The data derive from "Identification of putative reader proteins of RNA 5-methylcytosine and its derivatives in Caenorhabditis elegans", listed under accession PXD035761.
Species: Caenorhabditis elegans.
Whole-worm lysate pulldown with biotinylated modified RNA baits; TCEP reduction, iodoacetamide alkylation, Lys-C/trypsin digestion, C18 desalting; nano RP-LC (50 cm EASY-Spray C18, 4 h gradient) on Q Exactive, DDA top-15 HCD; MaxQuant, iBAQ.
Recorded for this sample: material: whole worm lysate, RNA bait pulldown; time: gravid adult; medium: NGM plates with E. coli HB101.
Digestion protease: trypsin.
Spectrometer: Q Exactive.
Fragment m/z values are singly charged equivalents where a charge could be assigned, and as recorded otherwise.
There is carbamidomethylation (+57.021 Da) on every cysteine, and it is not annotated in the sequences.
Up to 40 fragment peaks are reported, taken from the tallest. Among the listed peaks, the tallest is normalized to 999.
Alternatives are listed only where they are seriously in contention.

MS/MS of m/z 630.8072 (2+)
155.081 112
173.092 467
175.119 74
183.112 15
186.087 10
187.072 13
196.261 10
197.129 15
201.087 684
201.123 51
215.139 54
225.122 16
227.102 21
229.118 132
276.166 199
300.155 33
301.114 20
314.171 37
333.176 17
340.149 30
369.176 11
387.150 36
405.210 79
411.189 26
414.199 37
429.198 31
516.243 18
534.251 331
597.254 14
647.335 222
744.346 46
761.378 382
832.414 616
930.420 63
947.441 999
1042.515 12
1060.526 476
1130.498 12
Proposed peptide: AEIDANIEETR
Reliability: high
Mods: none | Elemental formula: C51H85N15O22 | Precursor error: +0.4 ppm | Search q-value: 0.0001 | Precursor neutral mass: 1259.600 Da
Peak assignments:
  947.441 y8
  201.087 b2
  832.414 y7
  1060.526 y9
  173.092 a2
  761.378 y6
  534.251 y4
  647.335 y5
  276.166 y2
  229.118 int. ID
  405.210 y3
  175.119 y1
  930.420 y8-NH3
  201.123 int. ID-CO
  744.346 y6-NH3
  414.199 int. IDAN
  314.171 b3
  300.155 int. IDA
  429.198 b4
  411.189 b4-H2O
  301.114 int. DAN
  516.243 y4-H2O
  597.254 b6-NH3
  187.072 int. DA
  1042.515 y9-H2O
  186.087 int. AN